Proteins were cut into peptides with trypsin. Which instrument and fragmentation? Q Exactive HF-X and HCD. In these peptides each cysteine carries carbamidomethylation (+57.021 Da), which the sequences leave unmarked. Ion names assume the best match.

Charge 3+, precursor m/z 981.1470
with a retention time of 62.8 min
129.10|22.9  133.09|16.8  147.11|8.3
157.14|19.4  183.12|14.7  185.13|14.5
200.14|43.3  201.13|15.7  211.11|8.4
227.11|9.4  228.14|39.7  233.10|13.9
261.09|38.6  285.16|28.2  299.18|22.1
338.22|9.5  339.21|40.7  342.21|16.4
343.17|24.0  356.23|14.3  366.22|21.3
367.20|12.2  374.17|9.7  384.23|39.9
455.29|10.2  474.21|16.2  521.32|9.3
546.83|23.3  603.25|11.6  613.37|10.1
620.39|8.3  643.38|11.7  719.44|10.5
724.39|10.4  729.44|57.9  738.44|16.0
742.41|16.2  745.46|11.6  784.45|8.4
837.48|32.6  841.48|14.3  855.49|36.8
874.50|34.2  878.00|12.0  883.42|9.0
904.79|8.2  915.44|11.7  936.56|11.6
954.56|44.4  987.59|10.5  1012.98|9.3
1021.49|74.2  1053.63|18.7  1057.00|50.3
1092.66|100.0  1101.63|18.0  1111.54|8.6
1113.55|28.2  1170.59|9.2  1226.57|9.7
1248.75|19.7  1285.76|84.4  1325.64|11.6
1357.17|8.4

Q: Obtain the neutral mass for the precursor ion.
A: 2940.419 Da, found by subtracting 1.00728 from the m/z and multiplying the difference by 3.

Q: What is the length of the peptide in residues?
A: Its length is 25 residues.

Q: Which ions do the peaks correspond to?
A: y1-18 at 129.10, y1 at 147.11, a2 at 233.10, b2 at 261.09, internal DLL at 342.21, internal LND at 343.17, b5 at 603.25, y7 at 883.42, y15(2+) at 915.44, y17-17(2+) at 1012.98, y17(2+) at 1021.49, y18(2+) at 1057.00, y9 at 1111.54, y19(2+) at 1113.55, y11 at 1325.64

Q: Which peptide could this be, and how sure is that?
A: MELNDLLAPDNYNIVDDIEKYNSDK
Match probability: 99%

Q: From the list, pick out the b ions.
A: b2 and b5.

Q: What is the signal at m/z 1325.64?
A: You are looking at y11 at m/z 1325.64, which corresponds to the last 11 residues (VDDIEKYNSDK), charge 1+.

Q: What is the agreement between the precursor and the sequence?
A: The mass error is +16.7 ppm, as the calculated m/z is 981.1306.